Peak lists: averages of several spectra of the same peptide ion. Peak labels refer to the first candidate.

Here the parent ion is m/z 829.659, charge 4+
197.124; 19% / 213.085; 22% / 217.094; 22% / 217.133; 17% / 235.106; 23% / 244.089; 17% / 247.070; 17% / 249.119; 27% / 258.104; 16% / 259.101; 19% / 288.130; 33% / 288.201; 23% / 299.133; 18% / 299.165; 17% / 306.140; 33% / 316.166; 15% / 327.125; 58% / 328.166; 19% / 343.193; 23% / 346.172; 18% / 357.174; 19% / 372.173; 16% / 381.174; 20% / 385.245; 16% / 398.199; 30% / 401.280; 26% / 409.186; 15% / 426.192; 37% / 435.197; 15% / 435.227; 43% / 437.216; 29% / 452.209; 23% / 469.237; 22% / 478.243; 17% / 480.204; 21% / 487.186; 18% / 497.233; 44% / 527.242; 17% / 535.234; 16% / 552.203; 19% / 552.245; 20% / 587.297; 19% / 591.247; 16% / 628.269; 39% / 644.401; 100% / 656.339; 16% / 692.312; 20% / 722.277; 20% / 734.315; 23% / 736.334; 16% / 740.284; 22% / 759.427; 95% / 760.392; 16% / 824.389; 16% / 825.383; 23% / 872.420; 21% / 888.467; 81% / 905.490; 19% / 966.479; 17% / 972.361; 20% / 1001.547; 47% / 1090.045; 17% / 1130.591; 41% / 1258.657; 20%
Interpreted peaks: b2-18 = 217.094 | b2 = 235.106 | b3-18 = 288.130 | y2 = 288.201 | b3 = 306.140 | internal AML = 316.166 | internal PDN = 327.125 | internal MLT-18 = 328.166 | internal TLQ = 343.193 | internal MLT = 346.172 | internal ELE = 372.173 | y3 = 401.280 | internal PDNV = 426.192 | internal PDNVA = 497.233 | b5 = 552.203 | internal PDNVAM = 628.269 | y6 = 644.401 | b7-18 = 722.277 | b7 = 740.284 | y7 = 759.427 | prec-17^4 = 825.383 | y8 = 888.467 | b9-18 = 972.361 | y9 = 1001.547 | y10 = 1130.591 | y11 = 1258.657
Putative peptide: FSAMDSTYSLPDNVAMLTLQELEDGSVLLR [90%]
PTMs: none
Molecular formula: C144H231N35O50S2
Calculated monoisotopic mass: 3314.6050 Da
Intensity explained: 55%
Order not shown by the fragments: F1-S2, M4-D5, S6-T7, Y8-L19, G25-V27, L29-R30

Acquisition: The biological source of the sample is Zea mays. The data were collected using CID fragmentation.